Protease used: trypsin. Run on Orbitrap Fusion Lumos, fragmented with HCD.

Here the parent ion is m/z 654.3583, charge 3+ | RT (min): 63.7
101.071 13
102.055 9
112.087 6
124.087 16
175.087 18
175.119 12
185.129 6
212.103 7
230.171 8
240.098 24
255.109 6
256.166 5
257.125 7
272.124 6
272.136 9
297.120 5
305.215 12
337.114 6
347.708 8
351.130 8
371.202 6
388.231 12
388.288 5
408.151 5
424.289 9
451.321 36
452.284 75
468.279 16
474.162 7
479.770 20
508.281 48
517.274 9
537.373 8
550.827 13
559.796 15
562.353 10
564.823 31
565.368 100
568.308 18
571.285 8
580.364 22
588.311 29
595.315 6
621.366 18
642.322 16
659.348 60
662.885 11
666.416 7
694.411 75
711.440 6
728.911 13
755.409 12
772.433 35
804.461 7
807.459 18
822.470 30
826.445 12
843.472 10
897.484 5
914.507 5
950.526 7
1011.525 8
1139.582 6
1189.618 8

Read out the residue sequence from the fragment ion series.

Precursor record: m/z 654.3583 | charge 3+ | neutral mass 1960.053 Da.

From the C-terminus, the y series, with water plus one proton (19.018) as its origin:
y1 175.119: +156.101 = R
y3 388.231: +213.112 = perhaps G + R, or N + V (order unknown)
y4 517.274: +129.043 = E
y5 588.311: +71.037 = A
y6 659.348: +71.037 = A
y7 772.433: +113.085 = L/I
y8 843.472: +71.039 = A
y9 914.507: +71.035 = A
y10 1011.525: +97.018 = N(-17.03)
y11 1139.582: +128.057 = Q
Interval from the last y ion to the full peptide (MH+): 821.48 = a stretch of undetermined residues

From the N-terminus, the b series, with one proton (1.007) as its origin:
b1 452.284: +451.277 = F with the terminal +304.21
b2 565.368: +113.084 = L/I
b3 694.411: +129.043 = E
b4 822.470: +128.059 = Q
b5 950.526: +128.056 = Q
b 1189.618: +239.092 = a stretch of undetermined residues

So far the sequence reads [TMTpro]-FLEQQN[Ammonia-loss]AALAAE[gap 213.112]R, with masses in place of the unread parts. L is written for L/I.

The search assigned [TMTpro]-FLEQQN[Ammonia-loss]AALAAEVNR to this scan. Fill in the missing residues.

VN weighs 213.111, for the gap of 213.112.
Peptide mass: 1960.034 Da (calculated).

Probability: 0.85
What each peak is:
101.071 immonium Q
102.055 immonium E
112.087 immonium R-NH3
175.119 y1
185.129 internal-AL
240.098 internal-N[Ammonia-loss]AA
256.166 internal-AAL
257.125 internal-QQ
272.124 internal-AAE
272.136 y2-NH3
297.120 internal-QN[Ammonia-loss]A
305.215 intact tag
371.202 y3-NH3
388.231 y3
424.289 a1
452.284 b1
517.274 y4
537.373 a2
565.368 b2
571.285 y5-NH3
588.311 y5
642.322 y6-NH3
659.348 y6
666.416 a3
694.411 b3
755.409 y7-NH3
772.433 y7
804.461 b4-H2O
822.470 b4
826.445 y8-NH3
843.472 y8
897.484 y9-NH3
914.507 y9
950.526 b5
1011.525 y10
1139.582 y11
1189.618 b8